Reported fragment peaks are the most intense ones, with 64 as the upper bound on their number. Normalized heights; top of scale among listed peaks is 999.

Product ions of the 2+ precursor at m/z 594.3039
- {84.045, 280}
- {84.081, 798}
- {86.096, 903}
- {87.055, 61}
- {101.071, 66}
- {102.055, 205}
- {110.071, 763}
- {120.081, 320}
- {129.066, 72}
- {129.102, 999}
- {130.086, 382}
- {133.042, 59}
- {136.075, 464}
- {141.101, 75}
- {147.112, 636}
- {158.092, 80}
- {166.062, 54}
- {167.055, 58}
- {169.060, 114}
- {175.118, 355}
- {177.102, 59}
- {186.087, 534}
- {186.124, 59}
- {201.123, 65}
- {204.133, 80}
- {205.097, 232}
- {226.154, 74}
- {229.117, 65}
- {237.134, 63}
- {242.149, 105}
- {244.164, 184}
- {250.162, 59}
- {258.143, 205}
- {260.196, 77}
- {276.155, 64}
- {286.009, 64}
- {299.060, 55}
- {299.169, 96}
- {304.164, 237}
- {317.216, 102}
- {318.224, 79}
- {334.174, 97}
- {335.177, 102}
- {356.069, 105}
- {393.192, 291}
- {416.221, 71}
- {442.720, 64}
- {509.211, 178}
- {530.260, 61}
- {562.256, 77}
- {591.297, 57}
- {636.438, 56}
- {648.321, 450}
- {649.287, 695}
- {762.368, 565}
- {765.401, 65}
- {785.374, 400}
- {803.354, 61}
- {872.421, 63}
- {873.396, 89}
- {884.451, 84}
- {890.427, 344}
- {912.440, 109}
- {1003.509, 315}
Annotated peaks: 129.10 [y1-H2O], 84.08 [immonium K-NH3], 110.07 [immonium H], 147.11 [y1], 648.32 [y6], 785.37 [y7], 130.09 [y1-NH3], 120.08 [immonium F], 393.19 [y7 2+], 84.05 [immonium E-H2O], 304.16 [b3], 205.10 [b2], 102.06 [immonium E], 258.14 [y2-H2O], 912.44 [b9], 884.45 [y8], 765.40 [b8-H2O], 276.16 [y2], 442.72 [y8 2+], 177.10 [a2], 591.30 [y5]
Interpretation: FGVVHGSVEEK [0.99]
Modifications: none | Precursor error: -4.2 ppm | Bonds covered: 7 of 10

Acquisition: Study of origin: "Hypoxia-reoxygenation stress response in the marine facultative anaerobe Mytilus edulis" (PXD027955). Sample origin: Mytilus edulis. Conditions of this sample: material: digestive gland mitochondria; extract: phosphoprotein enrichment; treatment: normoxic control. Proteins were cut into peptides with trypsin. The peptides were measured on Q Exactive.